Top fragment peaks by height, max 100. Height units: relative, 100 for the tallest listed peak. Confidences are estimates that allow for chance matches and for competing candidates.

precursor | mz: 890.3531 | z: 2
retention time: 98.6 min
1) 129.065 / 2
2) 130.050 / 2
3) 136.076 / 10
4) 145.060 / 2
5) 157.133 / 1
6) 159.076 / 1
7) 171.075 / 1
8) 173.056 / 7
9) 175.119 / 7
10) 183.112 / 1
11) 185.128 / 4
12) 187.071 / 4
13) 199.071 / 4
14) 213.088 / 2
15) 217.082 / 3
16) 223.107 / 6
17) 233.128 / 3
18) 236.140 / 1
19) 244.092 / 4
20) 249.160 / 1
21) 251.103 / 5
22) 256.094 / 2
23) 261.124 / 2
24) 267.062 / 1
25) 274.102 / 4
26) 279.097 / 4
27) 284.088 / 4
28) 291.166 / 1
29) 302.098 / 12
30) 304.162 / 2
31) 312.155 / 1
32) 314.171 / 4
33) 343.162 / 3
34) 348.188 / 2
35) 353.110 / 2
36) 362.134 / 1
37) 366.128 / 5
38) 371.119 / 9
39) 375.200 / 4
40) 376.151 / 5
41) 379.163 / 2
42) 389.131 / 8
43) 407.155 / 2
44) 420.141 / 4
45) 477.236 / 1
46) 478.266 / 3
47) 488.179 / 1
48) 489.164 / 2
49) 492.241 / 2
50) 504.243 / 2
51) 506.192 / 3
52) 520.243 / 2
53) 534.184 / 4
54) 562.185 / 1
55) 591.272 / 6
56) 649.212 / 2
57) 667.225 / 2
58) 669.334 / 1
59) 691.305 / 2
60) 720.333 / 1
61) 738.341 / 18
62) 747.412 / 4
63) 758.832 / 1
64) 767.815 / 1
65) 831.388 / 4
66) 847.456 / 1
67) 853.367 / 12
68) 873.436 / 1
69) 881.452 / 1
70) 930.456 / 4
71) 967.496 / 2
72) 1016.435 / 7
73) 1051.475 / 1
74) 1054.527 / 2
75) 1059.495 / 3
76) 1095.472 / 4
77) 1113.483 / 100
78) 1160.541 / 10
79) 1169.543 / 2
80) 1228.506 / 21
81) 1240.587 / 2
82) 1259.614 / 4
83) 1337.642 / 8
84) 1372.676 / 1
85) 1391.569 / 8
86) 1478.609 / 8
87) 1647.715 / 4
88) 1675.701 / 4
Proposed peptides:
  DGESYDPYDFSEAER - 0.99
Theoretical neutral mass: 1778.6908 Da; Precursor error: +0.5 ppm; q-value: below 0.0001
Labelled peaks: 175.119 [y1], 304.162 [y2], 375.200 [y3], 504.243 [y4], 591.272 [y5], 738.341 [y6], 853.367 [y7], 1016.435 [y8], 1113.483 [y9], 1228.506 [y10], 1391.569 [y11], 1478.609 [y12], 173.056 [b2], 302.098 [b3], 389.131 [b4], 667.225 [b6], 720.333 [y6-H2O], 1095.472 [y9-H2O], 284.088 [b3-H2O], 371.119 [b4-H2O], 534.184 [b5-H2O], 649.212 [b6-H2O], 145.060 [a2], 274.102 [a3], 159.076 [internal GE-CO], 187.071 [internal GE], 199.071 [internal ES-H2O], 213.088 [internal DP], 217.082 [internal ES], 223.107 [internal SY-CO], 233.128 [internal PY-CO], 251.103 [internal SY], 261.124 [internal PY], 279.097 [internal YD], 366.128 [internal SYD], 376.151 [internal YDP], 136.076 [imm(Y)]

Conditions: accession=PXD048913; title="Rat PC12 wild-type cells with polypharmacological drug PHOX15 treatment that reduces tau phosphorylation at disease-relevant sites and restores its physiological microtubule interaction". Sample origin: Rattus norvegicus. Proteins were cut into peptides with trypsin. The data come from Q Exactive.